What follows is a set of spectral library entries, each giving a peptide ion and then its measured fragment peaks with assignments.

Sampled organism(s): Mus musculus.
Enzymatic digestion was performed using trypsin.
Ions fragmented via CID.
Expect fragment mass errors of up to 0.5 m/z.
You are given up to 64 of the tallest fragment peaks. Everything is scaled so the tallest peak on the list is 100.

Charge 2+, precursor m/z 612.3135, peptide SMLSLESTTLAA
210.10:14
211.01:5
357.10:6
375.15:7 "y4"
419.14:4 "b4"
430.19:5
449.37:4
453.20:6
475.24:5
476.23:11 "y5"
514.30:10 "b5-H2O"
515.55:5
532.24:21 "b5"
545.04:6
558.90:9
563.29:79 "y6"
564.25:9 "y6 13C"
565.23:8
567.86:82
568.55:7
572.21:5
583.25:6
587.66:5
589.36:8
594.26:33
595.71:12
597.43:11
600.61:11
602.66:21
603.50:100 "precursor-H2O 2+"
604.71:27
605.82:6
606.78:6
626.41:6
632.37:7
643.33:13 "b6-H2O"
661.31:90 "b6"
662.25:23 "b6 13C"
676.72:8
681.47:6
687.10:6
692.41:28 "y7"
693.26:9 "y7 13C"
706.52:5
721.28:6
724.20:4
730.81:5
731.85:14
747.00:6
748.26:11 "b7"
761.60:4
781.05:5
791.17:5
793.49:4
801.44:5
805.43:10 "y8"
816.83:7
849.47:8 "b8"
892.55:7 "y9"
893.39:6
1045.44:11 "b10-H2O"
1046.51:6 "b10-H2O 13C"
1048.34:4
1063.56:22 "b10"
P(correct): 0.99

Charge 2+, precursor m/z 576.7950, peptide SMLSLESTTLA
187.09:2
203.14:2 "y2"
219.10:3 "b2"
304.17:4
367.63:2
401.13:2 "b4-H2O"
403.18:6
404.32:3
405.21:6 "y4"
419.11:6 "b4"
475.39:3
483.62:2
486.23:2
491.55:3
492.24:80 "y5"
493.22:13 "y5 13C"
496.22:2
504.30:2 "a5"
514.27:13 "b5-H2O"
515.22:5 "b5-H2O 13C"
518.27:3
523.29:35
523.97:11
532.32:59 "b5"
533.18:3 "b5 13C"
536.17:3
541.67:6
550.37:2
554.48:8
558.13:4
558.98:28
560.03:2
561.19:4
561.96:3
562.93:3
567.67:42 "precursor-H2O 2+"
568.36:13
569.65:5
570.26:2
621.43:46 "y6"
622.46:6 "y6 13C"
643.30:7 "b6-H2O"
644.39:3 "b6-H2O 13C"
661.34:100 "b6"
662.30:29 "b6 13C"
663.14:2
672.35:3
734.43:10 "y7"
735.46:4 "y7 13C"
747.46:2
748.32:9 "b7"
750.39:3
777.35:2
821.55:8
822.43:3
849.33:7 "b8"
850.36:2 "b8 13C"
916.48:2 "y9-H2O"
932.43:5 "b9-H2O"
933.47:2 "b9-H2O 13C"
950.53:10 "b9"
951.44:2 "b9 13C"
984.51:2
1063.45:3
P(correct): 0.99

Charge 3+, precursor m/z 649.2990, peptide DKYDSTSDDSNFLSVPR
262.05:10
272.16:28 "y2"
371.20:27 "y3"
391.23:11
458.26:100 "y4"
459.24:13 "y4 13C"
492.28:17
493.22:10
563.26:17
564.25:9
571.37:63 "y5"
572.30:12 "y5 13C"
575.54:11 "y10 2+"
580.17:11
596.62:8
605.05:12
606.19:7
609.35:8 "b5"
614.89:13 "b11 2+"
621.26:20
622.22:11
631.35:21
632.19:11
634.86:6
637.30:20
638.01:30
640.02:88
640.93:33
661.72:9
670.40:25
674.33:7
676.44:31
679.37:23 "b12-H2O 2+"
688.47:39 "b12 2+"
710.27:10 "b6"
713.07:8 "y13 2+"
718.49:16 "y6"
726.99:21
727.87:6
730.79:13
731.97:9
734.27:17
735.14:10
736.17:39
744.99:45 "b13 2+"
745.98:7
770.34:9 "y14 2+"
779.48:19
784.09:10
788.39:27 "b14 2+"
789.72:9
793.84:7
805.34:23
806.46:15
816.09:10
820.04:13
820.87:8
824.37:8
828.98:34 "b15-H2O 2+"
829.72:9
837.97:29 "b15 2+"
863.49:8
906.61:10
1017.39:7 "y9-NH3"
P(correct): 0.99